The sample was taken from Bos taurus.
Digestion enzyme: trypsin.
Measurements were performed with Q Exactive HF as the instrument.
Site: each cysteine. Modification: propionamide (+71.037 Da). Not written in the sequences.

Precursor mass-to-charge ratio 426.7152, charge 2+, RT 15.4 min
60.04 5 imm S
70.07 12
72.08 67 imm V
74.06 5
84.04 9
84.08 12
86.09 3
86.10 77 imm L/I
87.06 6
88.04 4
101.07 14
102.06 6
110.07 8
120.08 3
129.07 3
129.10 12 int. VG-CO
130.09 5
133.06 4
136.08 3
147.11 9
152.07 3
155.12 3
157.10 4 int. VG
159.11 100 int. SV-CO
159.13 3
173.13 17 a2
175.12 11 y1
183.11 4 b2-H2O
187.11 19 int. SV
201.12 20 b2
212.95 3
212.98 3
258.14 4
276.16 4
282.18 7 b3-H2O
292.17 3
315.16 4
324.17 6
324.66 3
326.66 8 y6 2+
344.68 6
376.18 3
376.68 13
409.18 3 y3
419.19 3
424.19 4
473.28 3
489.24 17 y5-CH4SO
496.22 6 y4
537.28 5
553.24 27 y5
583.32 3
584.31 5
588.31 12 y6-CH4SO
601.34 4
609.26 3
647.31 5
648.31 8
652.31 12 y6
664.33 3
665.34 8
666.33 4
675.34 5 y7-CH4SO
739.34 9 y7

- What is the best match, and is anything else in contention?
  LSVGSSM[Oxidation]R
P(correct): 99%